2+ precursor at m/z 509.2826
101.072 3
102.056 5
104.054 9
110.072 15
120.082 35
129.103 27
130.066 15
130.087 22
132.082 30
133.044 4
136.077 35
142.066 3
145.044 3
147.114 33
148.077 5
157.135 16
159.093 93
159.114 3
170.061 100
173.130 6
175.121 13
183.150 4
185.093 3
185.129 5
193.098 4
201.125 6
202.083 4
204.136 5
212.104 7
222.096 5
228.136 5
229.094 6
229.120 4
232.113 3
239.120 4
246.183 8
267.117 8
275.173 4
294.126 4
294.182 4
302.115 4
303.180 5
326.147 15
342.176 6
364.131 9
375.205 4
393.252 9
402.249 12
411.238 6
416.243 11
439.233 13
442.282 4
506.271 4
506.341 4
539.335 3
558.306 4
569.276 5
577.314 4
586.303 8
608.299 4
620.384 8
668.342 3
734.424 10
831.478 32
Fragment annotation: y(1) +K (147.114), y(2) +V (246.183), y(3) +F (393.252), y(4) +L (506.341), y(5) +N (620.384), y(6) +N (734.424), y(7) +P (831.478), y(7)^2+ (416.243), y(1)-H2O (129.103), y(1)-NH3 (130.087), internal PNN (326.147), internal NLF (375.205), internal PNNL (439.233), internal PNNLF (586.303), imm F (120.082), imm W (159.093)
Top hit: WPNNLFVK - 99%
Chemical formula: C50H72N12O11; Monoisotopic mass: 1016.5444 Da; Cleavages seen: 7 of 7; Precursor neutral mass: 1016.551 Da; Stretches of unproven order: none

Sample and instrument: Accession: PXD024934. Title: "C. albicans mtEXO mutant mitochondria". Derived from Candida albicans. Protease used: trypsin. Note that the data were acquired on LTQ Orbitrap Elite with HCD fragmentation.